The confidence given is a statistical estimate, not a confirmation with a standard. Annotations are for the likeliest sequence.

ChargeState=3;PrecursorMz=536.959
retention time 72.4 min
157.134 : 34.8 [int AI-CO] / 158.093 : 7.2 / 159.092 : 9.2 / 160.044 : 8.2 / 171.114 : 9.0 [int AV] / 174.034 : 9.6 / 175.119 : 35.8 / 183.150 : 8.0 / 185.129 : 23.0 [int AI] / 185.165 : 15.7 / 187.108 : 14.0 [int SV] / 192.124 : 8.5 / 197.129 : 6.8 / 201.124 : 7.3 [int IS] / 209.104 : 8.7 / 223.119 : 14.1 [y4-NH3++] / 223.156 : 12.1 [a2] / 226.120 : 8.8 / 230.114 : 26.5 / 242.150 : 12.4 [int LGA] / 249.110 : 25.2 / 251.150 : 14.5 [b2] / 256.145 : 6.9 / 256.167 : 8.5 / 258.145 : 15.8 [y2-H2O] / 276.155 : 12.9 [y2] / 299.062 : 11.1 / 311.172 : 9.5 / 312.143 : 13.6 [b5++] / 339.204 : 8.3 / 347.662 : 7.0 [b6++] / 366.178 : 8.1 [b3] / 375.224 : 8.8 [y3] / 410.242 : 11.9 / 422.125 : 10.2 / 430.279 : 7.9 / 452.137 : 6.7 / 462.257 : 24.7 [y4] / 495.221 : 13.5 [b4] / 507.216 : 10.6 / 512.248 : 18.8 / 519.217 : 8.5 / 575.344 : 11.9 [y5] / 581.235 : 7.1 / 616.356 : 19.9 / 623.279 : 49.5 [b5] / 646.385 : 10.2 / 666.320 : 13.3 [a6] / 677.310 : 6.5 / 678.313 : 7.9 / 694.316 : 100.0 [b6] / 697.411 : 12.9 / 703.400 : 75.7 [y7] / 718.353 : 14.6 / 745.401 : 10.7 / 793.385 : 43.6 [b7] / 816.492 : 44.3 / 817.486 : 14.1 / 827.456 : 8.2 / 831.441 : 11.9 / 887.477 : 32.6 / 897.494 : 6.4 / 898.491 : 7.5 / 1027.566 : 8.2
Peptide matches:
#1 HIDEQAVLGAISVEK (confidence 99%)
PTMs: none; Formula: C70H117N19O24; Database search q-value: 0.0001; Source protein: Uncharacterized protein (CHLRE_17g698450v5, A0A2K3CNR2); Position in protein: 128-142; Taxon: Chlamydomonas reinhardtii; Precursor neutral mass: 1607.855 Da; Stretches of unproven order: H1-I2, G9-A10, E14-K15

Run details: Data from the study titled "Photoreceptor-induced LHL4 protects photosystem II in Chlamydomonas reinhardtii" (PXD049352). Sample source (organism): Chlamydomonas reinhardtii. Proteolysis: trypsin. The instrument was Orbitrap Exploris 480.